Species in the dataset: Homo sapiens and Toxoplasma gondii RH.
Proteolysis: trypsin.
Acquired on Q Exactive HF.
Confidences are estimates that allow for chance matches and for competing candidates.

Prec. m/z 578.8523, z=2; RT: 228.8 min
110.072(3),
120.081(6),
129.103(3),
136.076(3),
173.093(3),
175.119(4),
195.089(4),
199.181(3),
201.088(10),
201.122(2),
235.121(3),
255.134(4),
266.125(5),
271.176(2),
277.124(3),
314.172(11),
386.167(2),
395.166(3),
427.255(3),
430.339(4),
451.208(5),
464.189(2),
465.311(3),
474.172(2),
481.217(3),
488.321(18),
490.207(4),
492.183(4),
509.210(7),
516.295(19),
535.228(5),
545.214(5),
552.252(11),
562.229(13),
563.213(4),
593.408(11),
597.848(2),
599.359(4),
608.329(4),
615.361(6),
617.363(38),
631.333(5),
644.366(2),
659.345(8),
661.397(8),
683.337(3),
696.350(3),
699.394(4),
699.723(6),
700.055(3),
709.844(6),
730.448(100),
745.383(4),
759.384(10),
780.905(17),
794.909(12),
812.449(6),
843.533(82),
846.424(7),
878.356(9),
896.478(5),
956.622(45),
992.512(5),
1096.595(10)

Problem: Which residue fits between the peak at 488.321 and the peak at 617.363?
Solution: The difference is 129.042, which corresponds to glutamate (E), residue mass 129.043.

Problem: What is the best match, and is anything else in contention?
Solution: AELLLESIIR [very strong]

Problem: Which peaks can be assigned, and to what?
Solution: 730.448 is y(6) | 843.533 is y(7) | 956.622 is y(8) | 617.363 is y(5) | 488.321 is y(4) | 314.172 is b(3) | 201.088 is b(2) | 175.119 is y(1) | 599.359 is y(5)-H2O | 173.093 is a(2) | 427.255 is b(4) | 271.176 is y(2)-NH3 | 201.122 is internal SI

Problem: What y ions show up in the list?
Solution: y1, y4, y5, y6, y7 and y8.

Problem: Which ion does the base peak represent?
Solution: The ion y(6) gives the peak at m/z 730.448; it corresponds to the last 6 residues (LESIIR), charge 1+.